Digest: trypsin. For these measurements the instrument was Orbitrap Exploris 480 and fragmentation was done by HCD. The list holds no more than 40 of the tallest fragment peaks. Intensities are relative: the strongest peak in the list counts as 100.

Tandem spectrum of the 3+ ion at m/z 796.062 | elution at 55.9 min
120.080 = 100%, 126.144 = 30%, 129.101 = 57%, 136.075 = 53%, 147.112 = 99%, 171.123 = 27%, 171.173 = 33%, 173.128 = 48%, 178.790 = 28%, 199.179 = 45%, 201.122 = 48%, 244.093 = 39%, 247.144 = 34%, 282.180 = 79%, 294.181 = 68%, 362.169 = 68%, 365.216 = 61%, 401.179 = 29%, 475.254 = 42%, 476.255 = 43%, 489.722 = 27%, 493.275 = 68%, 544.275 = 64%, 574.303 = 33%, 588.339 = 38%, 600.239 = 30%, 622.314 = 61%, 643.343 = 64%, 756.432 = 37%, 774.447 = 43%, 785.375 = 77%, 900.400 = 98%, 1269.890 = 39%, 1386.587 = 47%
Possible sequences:
1) LSVLDFVLLDENQDYEQAFK	0.99
PTMs: none
Matched intensity: 72%
Backbone bonds with an ion: 10 of 19
Measured neutral mass: 2385.164 Da
Ions assigned:
imm F 120.080
y1-H2O 129.101
imm Y 136.075
y1 147.112
a2 173.128
b2 201.122
internal EN 244.093
y4 2+ 247.144
b3-H2O 282.180
y2 294.181
internal DFV 362.169
y3 365.216
internal VLDF 475.254
y4-NH3 476.255
y4 493.275
y5 622.314
b7-H2O 756.432
b7 774.447
y6 785.375
y7 900.400
y11 1386.587